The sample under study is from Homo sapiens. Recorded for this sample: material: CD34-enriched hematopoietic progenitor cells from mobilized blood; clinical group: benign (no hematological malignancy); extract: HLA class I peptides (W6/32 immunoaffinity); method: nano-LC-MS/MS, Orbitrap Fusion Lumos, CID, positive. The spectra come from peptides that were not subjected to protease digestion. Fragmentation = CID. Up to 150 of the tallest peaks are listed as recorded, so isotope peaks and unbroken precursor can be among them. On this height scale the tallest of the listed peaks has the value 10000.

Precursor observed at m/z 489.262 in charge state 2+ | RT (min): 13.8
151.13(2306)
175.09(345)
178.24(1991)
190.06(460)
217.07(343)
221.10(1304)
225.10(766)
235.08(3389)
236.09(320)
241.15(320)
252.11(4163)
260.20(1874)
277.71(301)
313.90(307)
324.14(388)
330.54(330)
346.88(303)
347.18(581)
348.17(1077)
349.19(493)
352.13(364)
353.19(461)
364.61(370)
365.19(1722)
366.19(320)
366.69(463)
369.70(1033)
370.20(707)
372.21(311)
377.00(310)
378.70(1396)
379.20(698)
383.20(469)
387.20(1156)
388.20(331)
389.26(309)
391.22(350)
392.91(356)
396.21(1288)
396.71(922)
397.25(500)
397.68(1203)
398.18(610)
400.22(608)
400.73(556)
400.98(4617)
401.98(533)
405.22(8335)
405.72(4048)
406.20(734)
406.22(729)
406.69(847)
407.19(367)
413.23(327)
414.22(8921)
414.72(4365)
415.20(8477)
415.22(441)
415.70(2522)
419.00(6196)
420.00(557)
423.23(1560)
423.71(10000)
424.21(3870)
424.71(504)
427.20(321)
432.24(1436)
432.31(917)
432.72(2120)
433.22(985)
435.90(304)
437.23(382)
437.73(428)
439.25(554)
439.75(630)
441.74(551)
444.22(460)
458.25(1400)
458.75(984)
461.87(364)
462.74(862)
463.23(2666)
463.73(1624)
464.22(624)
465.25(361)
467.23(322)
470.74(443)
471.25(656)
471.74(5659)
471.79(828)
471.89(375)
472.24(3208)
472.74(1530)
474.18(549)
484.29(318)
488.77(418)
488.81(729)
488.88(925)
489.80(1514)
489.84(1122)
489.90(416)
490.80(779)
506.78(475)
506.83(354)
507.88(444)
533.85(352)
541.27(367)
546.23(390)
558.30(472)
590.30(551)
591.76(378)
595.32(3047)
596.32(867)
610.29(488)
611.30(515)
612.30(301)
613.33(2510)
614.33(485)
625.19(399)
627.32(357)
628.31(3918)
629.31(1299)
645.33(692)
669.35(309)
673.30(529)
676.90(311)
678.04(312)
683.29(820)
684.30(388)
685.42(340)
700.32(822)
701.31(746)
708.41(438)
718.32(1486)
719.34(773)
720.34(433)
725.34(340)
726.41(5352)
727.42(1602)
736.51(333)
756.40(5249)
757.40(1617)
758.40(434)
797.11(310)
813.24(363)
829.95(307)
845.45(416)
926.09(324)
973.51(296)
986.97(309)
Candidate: NHLESHKL
Chance of being right: 99%
PTMs: none | Calculated monoisotopic mass: 976.5090 Da | Precursor neutral mass: 976.509 Da | Order not shown by the fragments: none
Annotation: 235.08 is b2-NH3 | 236.09 is b2-NH3+i | 252.11 is b2 | 260.20 is y2 | 347.18 is b3-H2O | 348.17 is b3-NH3 | 353.19 is SHK internal | 365.19 is b3 | 366.19 is b3+i | 397.25 is y3 | 415.20 is b7-NH3^2 | 415.70 is b7-NH3^2+i | 423.71 is b7^2 | 424.21 is b7^2+i | 432.24 is y7^2 | 484.29 is y4 | 595.32 is y5-H2O | 596.32 is y5-H2O+i | 613.33 is y5 | 614.33 is y5+i | 700.32 is b6-H2O | 708.41 is y6-H2O | 718.32 is b6 | 726.41 is y6 | 727.42 is y6+i